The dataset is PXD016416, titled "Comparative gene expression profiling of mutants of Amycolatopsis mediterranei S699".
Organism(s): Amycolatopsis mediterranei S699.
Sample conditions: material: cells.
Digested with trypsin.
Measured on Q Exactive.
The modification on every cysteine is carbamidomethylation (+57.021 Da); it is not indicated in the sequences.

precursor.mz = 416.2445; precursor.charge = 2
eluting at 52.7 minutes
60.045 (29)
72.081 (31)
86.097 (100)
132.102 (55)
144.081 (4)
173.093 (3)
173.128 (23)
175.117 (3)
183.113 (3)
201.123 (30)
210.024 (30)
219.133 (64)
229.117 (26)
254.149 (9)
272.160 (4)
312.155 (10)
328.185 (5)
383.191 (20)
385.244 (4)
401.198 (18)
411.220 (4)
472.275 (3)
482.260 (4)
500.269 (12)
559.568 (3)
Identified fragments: 60.045 Imm-S | 72.081 Imm-V | 86.097 Imm-L/I | 132.102 y1+ | 173.093 int TA | 201.123 a2+ | 219.133 y2+ | 229.117 b2+ | 254.149 int VTA-H2O | 272.160 int VTA | 328.185 b3+ | 385.244 y4-H2O+ | 401.198 int EVTA | 411.220 b4-H2O+ | 472.275 a5+ | 482.260 b5-H2O+ | 500.269 b5+
Hits:
#1 VEVTAISL, 99%
Chemical formula: C37H66N8O13; Monoisotopic mass: 830.4749 Da; Precursor mass error: -0.6 ppm; Intensity explained: 81%; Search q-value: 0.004; From protein: Large ribosomal subunit protein bL21 (rplU, A0A9R0P2X2); Residues: 97-104; Precursor neutral mass: 830.474 Da